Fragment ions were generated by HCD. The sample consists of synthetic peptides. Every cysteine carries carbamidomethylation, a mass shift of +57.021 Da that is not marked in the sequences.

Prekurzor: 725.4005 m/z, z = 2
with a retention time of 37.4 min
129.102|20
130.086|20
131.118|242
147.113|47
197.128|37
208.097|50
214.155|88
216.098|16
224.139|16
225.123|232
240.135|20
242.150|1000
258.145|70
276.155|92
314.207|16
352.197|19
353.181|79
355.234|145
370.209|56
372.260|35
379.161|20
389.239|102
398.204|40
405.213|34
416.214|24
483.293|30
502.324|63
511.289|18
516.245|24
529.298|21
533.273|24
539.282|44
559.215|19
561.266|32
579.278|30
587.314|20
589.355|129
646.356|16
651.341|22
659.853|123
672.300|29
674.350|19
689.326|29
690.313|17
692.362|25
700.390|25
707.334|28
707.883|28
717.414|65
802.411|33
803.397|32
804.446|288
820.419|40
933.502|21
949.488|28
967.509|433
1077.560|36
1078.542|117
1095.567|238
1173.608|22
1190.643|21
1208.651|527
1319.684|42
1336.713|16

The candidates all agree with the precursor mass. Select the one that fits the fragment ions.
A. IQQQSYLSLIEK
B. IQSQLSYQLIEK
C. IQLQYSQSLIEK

Candidate C, IQLQYSQSLIEK. Looking at matched b and y ions, we get 9 for A, 8 for B and 15 for C.

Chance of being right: 0.99
Identified fragments: 129.102 = y1-H2O, 130.086 = y1-NH3, 147.113 = y1, 214.155 = a2, 216.098 = internal SQ, 224.139 = b2-H2O, 225.123 = b2-NH3, 242.150 = b2, 258.145 = y2-H2O, 276.155 = y2, 314.207 = internal SLI, 355.234 = b3, 370.209 = internal QLQ, 379.161 = internal QYS, 389.239 = y3, 405.213 = internal LQY, 416.214 = internal SQSL, 483.293 = b4, 502.324 = y4, 533.273 = internal QLQY, 539.282 = y9-H2O 2+, 589.355 = y5, 646.356 = b5, 659.853 = y11-H2O 2+, 700.390 = y6-NH3, 717.414 = y6, 804.446 = y7, 967.509 = y8, 1077.560 = y9-H2O, 1078.542 = y9-NH3, 1095.567 = y9, 1190.643 = y10-H2O, 1208.651 = y10, 1319.684 = y11-NH3, 1336.713 = y11